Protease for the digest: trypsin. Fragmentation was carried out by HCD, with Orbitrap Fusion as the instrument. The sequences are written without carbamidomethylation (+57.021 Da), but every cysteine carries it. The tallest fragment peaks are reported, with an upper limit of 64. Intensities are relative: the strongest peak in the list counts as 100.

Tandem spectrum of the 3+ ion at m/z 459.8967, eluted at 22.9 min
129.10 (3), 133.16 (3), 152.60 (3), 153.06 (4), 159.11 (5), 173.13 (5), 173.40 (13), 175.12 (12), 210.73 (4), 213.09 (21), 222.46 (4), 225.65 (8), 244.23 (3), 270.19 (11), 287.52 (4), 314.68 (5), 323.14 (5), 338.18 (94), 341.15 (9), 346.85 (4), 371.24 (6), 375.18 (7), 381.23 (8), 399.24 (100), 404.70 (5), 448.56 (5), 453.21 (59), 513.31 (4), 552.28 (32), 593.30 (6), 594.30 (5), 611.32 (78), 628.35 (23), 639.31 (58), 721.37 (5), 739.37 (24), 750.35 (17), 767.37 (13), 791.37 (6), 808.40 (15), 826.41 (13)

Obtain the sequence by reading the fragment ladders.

For precursor m/z 459.8967 and charge 3+: neutral mass 1376.668 Da.

y series (read from the C-terminus; start 19.018, water plus a proton):
y1 175.12: +156.10 = R
y2 338.18: +163.06 = Y
y3 453.21: +115.03 = D
y4 552.28: +99.07 = V
y5 639.31: +87.03 = S
y6 767.37: +128.06 = Q
Step from the final y ion to the whole peptide (MH+): 610.31 = a gap of unknown composition

b series, N-terminal end first, starting from the mass of a proton (1.007):
b2 270.19: +269.18 = possibly L/I + R
b3 399.24: +129.05 = E
b5 611.32: +212.08 = possibly D + P
b6 739.37: +128.05 = Q
b7 826.41: +87.04 = S

From these steps alone: <269.18>E<212.08>QSVDYR.

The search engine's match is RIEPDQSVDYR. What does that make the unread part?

269.18: RI, 269.185 by calculation
212.08: PD, 212.080 by calculation
Peptide mass: 1376.668 Da (calculated).

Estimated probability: 0.99
What each peak is:
| m/z | ion |
|---|---|
| 175.12 | y1 |
| 213.09 | int PD |
| 270.19 | b2 |
| 338.18 | y2 |
| 341.15 | int PDQ |
| 371.24 | a3 |
| 375.18 | y6-H2O++ |
| 381.23 | b3-H2O |
| 399.24 | b3 |
| 404.70 | b7-H2O++ |
| 453.21 | y3 |
| 552.28 | y4 |
| 593.30 | b5-H2O |
| 611.32 | b5 |
| 639.31 | y5 |
| 739.37 | b6 |
| 750.35 | y6-NH3 |
| 767.37 | y6 |
| 808.40 | b7-H2O |
| 826.41 | b7 |